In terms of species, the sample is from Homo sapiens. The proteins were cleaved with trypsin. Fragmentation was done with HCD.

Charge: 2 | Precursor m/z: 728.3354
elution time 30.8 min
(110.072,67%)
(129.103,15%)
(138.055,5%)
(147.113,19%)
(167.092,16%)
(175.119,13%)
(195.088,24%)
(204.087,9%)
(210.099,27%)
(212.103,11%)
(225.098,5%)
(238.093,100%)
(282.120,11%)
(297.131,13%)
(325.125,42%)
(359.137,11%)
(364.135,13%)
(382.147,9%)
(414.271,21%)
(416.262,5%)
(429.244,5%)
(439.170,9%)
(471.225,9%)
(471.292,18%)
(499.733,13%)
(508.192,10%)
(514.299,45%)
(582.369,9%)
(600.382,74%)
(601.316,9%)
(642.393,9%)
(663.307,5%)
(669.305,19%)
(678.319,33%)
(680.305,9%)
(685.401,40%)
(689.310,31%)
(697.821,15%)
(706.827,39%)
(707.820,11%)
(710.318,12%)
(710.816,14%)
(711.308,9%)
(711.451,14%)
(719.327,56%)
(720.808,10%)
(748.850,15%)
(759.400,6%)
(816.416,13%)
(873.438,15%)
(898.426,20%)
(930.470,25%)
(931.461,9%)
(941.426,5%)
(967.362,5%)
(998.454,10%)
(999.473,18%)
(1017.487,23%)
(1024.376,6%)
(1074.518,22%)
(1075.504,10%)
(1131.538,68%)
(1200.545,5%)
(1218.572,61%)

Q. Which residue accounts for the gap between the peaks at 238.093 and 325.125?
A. Measured gap 87.032 versus residue mass 87.032: a match to serine (S).

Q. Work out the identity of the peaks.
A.
147.113: y(1) +K
414.271: y(4) +PGI
471.292: y(5) +G
759.400: y(9)
816.416: y(10) +G
873.438: y(11) +G
930.470: y(12) +G
1017.487: y(13) +S
1074.518: y(14) +G
1131.538: y(15) +G
1218.572: y(16) +S
678.319: y(17)(2+) +H
238.093: b(2) +(carb)-GH
325.125: b(3) +S
382.147: b(4) +G
439.170: b(5) +G
129.103: y(1)-H2O
364.135: b(4)-H2O
508.192: b(6)-H2O
967.362: b(13)-H2O
1024.376: b(14)-H2O
210.099: a(2)
297.131: a(3)
719.327: parent-H2O(2+)
212.103: int(GPG)
225.098: int(HS)
282.120: int(HSG)
110.072: imm. H

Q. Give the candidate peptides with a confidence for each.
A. (carb)-GHSGGSGGGGSGSGPGIK
Chance of being right: 0.99
Other contenders: none in contention

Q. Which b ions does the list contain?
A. b2, b3, b4 and b5.

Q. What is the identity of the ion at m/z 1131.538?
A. The annotation at m/z 1131.538 is y(15), which stands for the last 15 residues (GGSGGGGSGSGPGIK), charge 1+.

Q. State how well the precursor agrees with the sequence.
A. Theoretical m/z = 728.3322, thus error = +4.4 ppm.